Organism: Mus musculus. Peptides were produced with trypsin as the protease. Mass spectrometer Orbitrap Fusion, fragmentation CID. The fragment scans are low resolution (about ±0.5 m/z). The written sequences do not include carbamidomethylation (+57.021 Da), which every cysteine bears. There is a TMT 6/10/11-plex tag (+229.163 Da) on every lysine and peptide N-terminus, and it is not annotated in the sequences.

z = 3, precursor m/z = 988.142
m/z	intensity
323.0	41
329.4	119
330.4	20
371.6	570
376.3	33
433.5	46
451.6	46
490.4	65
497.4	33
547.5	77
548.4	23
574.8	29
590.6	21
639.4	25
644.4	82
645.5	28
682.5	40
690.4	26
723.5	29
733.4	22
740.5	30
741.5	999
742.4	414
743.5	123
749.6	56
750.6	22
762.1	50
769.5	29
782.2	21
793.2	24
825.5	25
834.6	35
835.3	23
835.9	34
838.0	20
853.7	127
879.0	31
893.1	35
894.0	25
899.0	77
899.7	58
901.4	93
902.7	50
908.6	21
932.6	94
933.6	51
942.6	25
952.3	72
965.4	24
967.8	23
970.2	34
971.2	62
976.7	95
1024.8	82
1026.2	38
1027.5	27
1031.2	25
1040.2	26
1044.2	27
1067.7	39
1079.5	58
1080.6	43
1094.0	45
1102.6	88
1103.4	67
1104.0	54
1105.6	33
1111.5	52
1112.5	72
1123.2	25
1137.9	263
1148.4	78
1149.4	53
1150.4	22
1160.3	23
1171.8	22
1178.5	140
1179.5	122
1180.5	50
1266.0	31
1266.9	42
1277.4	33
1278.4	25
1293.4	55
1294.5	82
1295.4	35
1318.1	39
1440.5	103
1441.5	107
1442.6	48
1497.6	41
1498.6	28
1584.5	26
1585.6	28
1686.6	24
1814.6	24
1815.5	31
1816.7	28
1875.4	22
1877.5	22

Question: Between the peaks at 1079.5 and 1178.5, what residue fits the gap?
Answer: The observed gap, 99.0, agrees with the residue mass of valine (V), 99.1.

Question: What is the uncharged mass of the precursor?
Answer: 2961.404 Da, obtained as 3 × (m/z − 1.00728).

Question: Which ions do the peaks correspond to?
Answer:
376.3,y1
433.5,y2
490.4,y3
547.5,y4
644.4,y5
741.5,y6
371.6,y6^2+
901.4,y7
733.4,y12^2+
762.1,y13^2+
893.1,y15^2+
942.6,y16^2+
329.4,b1
497.4,b3
682.5,b5
769.5,b6
932.6,b7
1079.5,b8
1178.5,b9
1440.5,b11
749.6,b12^2+
1111.5,b18^2+
1294.5,b23^2+
723.5,y6-H2O
1102.6,b18-H2O^2+
548.4,y4 isotope
645.5,y5 isotope
742.4,y6 isotope
933.6,b7 isotope
1080.6,b8 isotope
1179.5,b9 isotope
1441.5,b11 isotope

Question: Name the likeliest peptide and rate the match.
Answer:
  VPAGQSYFVDFGSTECSCPPGGGK | confident, 99%